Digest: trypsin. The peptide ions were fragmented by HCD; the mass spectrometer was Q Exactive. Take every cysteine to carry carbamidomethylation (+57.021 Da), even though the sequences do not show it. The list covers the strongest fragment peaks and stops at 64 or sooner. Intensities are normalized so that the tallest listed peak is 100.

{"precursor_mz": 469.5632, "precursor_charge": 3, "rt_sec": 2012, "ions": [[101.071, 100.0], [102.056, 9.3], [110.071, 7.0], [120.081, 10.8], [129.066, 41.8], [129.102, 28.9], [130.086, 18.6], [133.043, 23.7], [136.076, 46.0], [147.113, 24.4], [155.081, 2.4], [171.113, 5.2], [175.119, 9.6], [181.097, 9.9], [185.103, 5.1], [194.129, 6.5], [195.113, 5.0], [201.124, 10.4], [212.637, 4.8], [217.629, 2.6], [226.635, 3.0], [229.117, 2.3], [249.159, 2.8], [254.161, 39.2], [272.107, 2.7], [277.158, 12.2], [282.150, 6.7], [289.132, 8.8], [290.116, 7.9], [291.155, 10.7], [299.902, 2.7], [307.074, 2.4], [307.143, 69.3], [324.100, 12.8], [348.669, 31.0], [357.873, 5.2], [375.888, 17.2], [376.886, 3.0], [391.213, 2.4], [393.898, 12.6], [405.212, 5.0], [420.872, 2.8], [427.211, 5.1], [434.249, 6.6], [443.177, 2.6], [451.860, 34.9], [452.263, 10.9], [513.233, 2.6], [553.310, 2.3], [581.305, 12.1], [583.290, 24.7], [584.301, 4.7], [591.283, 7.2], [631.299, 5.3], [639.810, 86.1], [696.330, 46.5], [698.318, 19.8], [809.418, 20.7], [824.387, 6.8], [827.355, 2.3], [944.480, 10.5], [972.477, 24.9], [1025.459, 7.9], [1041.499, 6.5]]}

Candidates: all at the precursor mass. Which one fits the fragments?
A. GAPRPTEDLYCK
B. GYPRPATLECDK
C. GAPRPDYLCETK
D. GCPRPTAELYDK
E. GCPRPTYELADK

Choice A (GAPRPTEDLYCK). How many b and y ions does each candidate match? 11 for A, 1 for B, 6 for C, 1 for D and 1 for E.

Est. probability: 0.99
Peaks accounted for:
y1 +K: 147.11
y2 +C: 307.14
y4 +LY: 583.29
y5 +D: 698.32
y6 +E: 827.36
y8 +PT: 1025.46
y8(2+): 513.23
y9(2+) +R: 591.28
y10(2+) +P: 639.81
b2 +GA: 129.07
b8: 824.39
y1-H2O: 129.10
y1-NH3: 130.09
y2-H2O: 289.13
y2-NH3: 290.12
y10-NH3(2+): 631.30
b6-NH3(2+): 282.15
a2: 101.07
DL-CO internal: 201.12
DL internal: 229.12
PR internal: 254.16
YC internal: 324.10
PTED internal: 443.18
PRPT internal: 452.26
PRPTE internal: 581.31
PRPTED internal: 696.33
immonium E: 102.06
immonium C(cam): 133.04
immonium Y: 136.08